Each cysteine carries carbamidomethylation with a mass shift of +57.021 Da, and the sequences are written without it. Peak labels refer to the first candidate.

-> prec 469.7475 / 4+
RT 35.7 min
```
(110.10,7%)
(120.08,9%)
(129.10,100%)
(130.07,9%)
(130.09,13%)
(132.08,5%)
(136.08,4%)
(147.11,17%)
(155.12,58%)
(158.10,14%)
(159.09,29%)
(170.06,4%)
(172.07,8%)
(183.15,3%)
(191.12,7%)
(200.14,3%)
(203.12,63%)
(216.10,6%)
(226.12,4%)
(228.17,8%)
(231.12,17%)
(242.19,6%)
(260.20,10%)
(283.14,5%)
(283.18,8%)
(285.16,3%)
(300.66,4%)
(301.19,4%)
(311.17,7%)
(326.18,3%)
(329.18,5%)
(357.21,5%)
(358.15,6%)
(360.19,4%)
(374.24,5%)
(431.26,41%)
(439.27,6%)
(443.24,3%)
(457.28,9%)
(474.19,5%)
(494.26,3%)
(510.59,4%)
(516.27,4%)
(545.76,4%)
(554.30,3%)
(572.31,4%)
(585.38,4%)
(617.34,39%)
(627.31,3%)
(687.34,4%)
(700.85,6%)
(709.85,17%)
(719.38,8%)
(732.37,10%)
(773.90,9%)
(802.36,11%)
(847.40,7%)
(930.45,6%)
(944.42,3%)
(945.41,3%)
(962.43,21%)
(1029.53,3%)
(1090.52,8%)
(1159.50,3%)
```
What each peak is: y1-H2O (129.10), y1-NH3 (130.09), y1 (147.11), Imm-W (159.09), int. GN (172.07), a2 (203.12), int. GGT (216.10), int. VK (228.17), b2 (231.12), y2-H2O (242.19), y2 (260.20), int. GNI (285.16), y5-NH3(2+) (300.66), int. GGTL (329.18), y3-NH3 (357.21), int. WGN (358.15), y3 (374.24), y4 (431.26), int. KDDD (474.19), y14(3+) (516.27), y9(2+) (545.76), y5 (617.34), y13-H2O(2+) (700.85), y13(2+) (709.85), y6 (732.37), y14(2+) (773.90), y7 (847.40), y8-H2O (944.42), y8-NH3 (945.41), y8 (962.43), y9 (1090.52)
Peptide: VMVKGGTLKDDDWGNIK, probability 0.99
Formula: C82H134N22O26S
Calculated monoisotopic mass: 1874.9560 Da
Precursor error: +2.6 ppm
Backbone bonds with an ion: 12 of 16
Species: Homo sapiens
Measured neutral mass: 1874.961 Da
Order not fixed by the main ion series: V1-M2, G5-L8

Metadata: Derived from Homo sapiens. Proteins were proteolysed with trypsin. Fragmentation used: HCD.